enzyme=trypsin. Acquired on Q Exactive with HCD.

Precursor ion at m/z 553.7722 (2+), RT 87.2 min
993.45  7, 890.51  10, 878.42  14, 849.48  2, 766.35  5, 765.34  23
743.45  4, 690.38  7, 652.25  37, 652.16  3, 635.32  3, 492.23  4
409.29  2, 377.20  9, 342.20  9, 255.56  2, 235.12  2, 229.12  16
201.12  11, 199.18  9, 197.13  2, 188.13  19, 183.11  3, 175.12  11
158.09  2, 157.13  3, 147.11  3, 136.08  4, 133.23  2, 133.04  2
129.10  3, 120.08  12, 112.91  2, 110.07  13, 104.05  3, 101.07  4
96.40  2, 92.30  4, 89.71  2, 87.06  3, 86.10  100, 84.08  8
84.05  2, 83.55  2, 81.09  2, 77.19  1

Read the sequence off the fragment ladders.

Precursor (2+) at m/z 553.7722: neutral mass 1105.530 Da.

y ions: C-terminus first, starting mass water plus a proton (19.018):
y1 175.12: +156.10 = R
y3 377.20: +202.08 = maybe A + M, or T + T; order not shown
y4 492.23: +115.03 = D
y5 652.25: +160.02 = C(+57.02)
y6 765.34: +113.09 = L/I
y7 878.42: +113.08 = L/I
y8 993.45: +115.03 = D
Remaining mass between the last y ion and MH+: 113.09 = L/I

The b ladder begins at 1.007 (a proton) and is read from the N-terminus:
b2 229.12: +228.11 = maybe D + L/I, or E + V, or M + P; order not shown
b3 342.20: +113.08 = L/I

Partial sequence: LDLLC(+57.02)D[202.08]R. L stands for leucine or isoleucine, which have the same mass.

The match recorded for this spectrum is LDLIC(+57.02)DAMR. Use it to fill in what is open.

- AM: calculated 202.078, observed 202.08
Peptide mass: 1105.526 Da (calculated).

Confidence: secure, 99%
Annotation:
86.10 imm L/I
104.05 imm M
133.04 imm C(cam)
158.09 y1-NH3
175.12 y1
201.12 a2
229.12 b2
342.20 b3
377.20 y3
492.23 y4
652.25 y5
765.34 y6
878.42 y7
993.45 y8